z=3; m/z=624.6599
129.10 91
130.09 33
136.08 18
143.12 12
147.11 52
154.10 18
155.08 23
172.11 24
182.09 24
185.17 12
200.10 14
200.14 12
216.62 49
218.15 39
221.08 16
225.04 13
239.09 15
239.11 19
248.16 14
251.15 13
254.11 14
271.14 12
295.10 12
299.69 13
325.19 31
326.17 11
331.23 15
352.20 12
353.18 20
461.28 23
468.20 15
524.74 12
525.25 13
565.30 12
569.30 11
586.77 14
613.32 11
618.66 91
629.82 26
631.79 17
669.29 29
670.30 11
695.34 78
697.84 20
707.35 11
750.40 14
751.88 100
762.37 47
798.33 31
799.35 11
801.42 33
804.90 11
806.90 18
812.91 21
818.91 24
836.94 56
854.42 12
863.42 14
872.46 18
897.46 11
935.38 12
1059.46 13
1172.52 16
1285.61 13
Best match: QAAVLMEQERQQEIAK
Probability: 99%
Not ruled out: none close
Mods: none
Elemental formula: C78H134N24O27S
Error: +0.4 ppm
Backbone bonds with an ion: 10 of 15
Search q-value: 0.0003
Protein match: Splicing factor 3B subunit 2 (Sf3b2, Q3UJB0)
Protein positions: 166-181
Neutral mass: 1870.958 Da
Annotated peaks: 129.10 y1-18, 130.09 y1-17, 147.11 y1, 172.11 a2, 182.09 b2-18, 200.10 b2, 200.14 y2-18, 218.15 y2, 254.11 b3-17, 271.14 b3, 331.23 y3, 352.20 b4-18, 353.18 b4-17, 565.30 y9^2+, 618.66 p-18^3+, 629.82 y10^2+, 695.34 y11^2+, 697.84 b12-18^2+, 751.88 y12^2+, 762.37 b13-18^2+, 801.42 y13^2+, 818.91 b14-18^2+, 836.94 y14^2+, 872.46 y15^2+

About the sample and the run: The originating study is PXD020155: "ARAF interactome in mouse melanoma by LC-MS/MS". This one is from Mus musculus. Conditions of this sample: strain: NRAS-mutated mouse melanoma cells; material: cultured melanoma cells; medium: HAM F-12 with 10% fetal bovine serum; extract: anti-ARAF immunoprecipitation, on-bead tryptic digest. Peptides were produced with trypsin as the protease. Which instrument and fragmentation? Q Exactive HF-X and HCD.